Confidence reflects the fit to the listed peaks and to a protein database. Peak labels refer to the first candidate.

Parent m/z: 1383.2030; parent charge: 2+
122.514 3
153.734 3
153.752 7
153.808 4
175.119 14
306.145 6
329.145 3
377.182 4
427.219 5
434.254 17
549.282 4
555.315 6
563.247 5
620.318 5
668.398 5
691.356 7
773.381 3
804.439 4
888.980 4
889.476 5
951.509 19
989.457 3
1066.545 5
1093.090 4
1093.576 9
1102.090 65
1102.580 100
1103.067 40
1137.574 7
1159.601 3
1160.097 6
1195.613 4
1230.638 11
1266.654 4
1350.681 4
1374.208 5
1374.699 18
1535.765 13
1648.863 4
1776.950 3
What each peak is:
y1 +R	175.119
y3 +MK	434.254
y4 +D	549.282
y5 +A	620.318
y6 +A	691.356
y7 +L	804.439
y8 +F	951.509
y9 +D	1066.545
y10 +A	1137.574
y12 +NV	1350.681
y14 +GQ	1535.765
y15 +I	1648.863
y16 +K	1776.950
y16(2+)	888.980
y20(2+)	1102.090
y21(2+) +D	1159.601
b3 +SFA	306.145
b4 +A	377.182
b6 +AD	563.247
b8 +PL	773.381
b10 +TD	989.457
b12 +KI	1230.638
y20-17(2+)	1093.576
precursor-18(2+)	1374.208
precursor-17(2+)	1374.699
internal-AAAD	329.145
internal-DPLT	427.219
internal-PLTDK	555.315
internal-PLTDKI	668.398
y16(2+) 13C	889.476
y21(2+) 13C	1160.097
Top candidate: SFAAADPLTDKIGQNVADFLAADMKR
P(correct): 99%
Molecular formula: C121H193N33O39S
Share of listed intensity explained: 62%
Cleavages seen: 18 of 25
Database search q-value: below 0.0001
From protein: Succinate CoA transferase (Amuc_0206, B2UMA1)
Position in protein: 220-245
Neutral mass: 2764.391 Da

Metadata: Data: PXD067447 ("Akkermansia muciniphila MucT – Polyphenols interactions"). Species of origin: Akkermansia muciniphila ATCC BAA-835. Recorded for this sample: strain: MucT (ATCC BAA-835); material: cells; medium: basal medium; treatment: vehicle control; time: 21 h. Enzymatic digestion was performed using trypsin. Instrument: Orbitrap Exploris 480; fragmentation: HCD.